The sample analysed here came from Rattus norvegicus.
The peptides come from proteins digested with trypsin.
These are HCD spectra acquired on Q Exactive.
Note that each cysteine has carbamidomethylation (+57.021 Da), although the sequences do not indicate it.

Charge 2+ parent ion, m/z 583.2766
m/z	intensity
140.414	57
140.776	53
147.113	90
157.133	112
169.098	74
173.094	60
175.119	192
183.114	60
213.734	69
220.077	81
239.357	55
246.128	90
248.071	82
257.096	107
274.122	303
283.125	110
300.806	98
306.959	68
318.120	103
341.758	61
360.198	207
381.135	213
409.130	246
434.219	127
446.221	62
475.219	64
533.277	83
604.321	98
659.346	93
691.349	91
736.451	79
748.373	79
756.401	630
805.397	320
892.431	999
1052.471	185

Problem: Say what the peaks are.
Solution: 175.12 -> y1 | 434.22 -> y3 | 533.28 -> y4 | 604.32 -> y5 | 691.35 -> y6 | 748.37 -> y7 | 805.40 -> y8 | 892.43 -> y9 | 1052.47 -> y10 | 274.12 -> b2 | 318.12 -> y2-17 | 246.13 -> a2 | 220.08 -> internal CS-28 | 248.07 -> internal CS

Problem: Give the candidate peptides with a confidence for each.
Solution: ICSGGSAVVCR
Chance of being right: 99%
Close rivals: none found

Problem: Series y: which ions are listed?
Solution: y1, y3, y4, y5, y6, y7, y8, y9 and y10.